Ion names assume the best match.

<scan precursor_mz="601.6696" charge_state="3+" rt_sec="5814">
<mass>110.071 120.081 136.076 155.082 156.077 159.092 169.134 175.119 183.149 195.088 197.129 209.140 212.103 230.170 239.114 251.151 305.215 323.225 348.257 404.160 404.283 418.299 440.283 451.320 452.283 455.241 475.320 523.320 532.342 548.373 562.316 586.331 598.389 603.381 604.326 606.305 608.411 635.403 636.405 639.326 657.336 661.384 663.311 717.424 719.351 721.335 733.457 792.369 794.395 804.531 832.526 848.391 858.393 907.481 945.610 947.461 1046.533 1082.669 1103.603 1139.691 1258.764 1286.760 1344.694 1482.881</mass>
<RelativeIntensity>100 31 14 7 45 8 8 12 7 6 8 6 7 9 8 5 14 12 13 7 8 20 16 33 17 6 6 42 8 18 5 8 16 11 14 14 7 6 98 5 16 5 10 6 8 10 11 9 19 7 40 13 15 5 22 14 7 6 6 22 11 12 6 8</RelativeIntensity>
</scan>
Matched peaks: 156.077 (y1 +H); 404.160 (y3 +TM(ox)); 721.335 (y6 +GFI); 858.393 (y7 +H); 452.283 (b1 +(tmtpro)-F); 523.320 (b2 +A); 636.405 (b3 +L); 733.457 (b4 +P); 832.526 (b5 +V); 945.610 (b6 +L); 1082.669 (b7 +H); 1139.691 (b8 +G); 1286.760 (b9 +F); 239.114 (y2-64); 657.336 (y6-64); 794.395 (y7-64); 907.481 (y8-64); 1103.603 (y10-64); 1482.881 (b11-18); 608.411 (a3); 804.531 (a5); 1258.764 (a9); 169.134 (PV-28 internal); 195.088 (HG internal); 197.129 (PV internal); 251.151 (LH internal); 455.241 (LHGF internal); 110.071 (H immonium); 120.081 (F immonium); 305.215 (intact tag)
Likeliest peptide: (tmtpro)-FALPVLHGFITM(ox)H
ID confidence: 99%
Molecular formula: C80[13C]7H132N18[15N]2O19S
Precursor error: -0.2 ppm
Matched intensity: 63%
Bond coverage: 11 of 12
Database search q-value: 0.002
Neutral mass: 1801.987 Da
Cleavage: one end was not made by the enzyme
Order not fixed by the main ion series: T11-M12

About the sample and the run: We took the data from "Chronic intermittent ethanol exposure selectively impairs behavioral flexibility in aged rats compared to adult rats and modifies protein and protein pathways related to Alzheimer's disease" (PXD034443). Derived from Rattus norvegicus. The sample: material: hippocampus; time: young adult (8 weeks old at start); tmt mix: ethanol gavage and water gavage rats; fraction: 2. Protease: trypsin. Measurements were performed with Q Exactive HF as the instrument.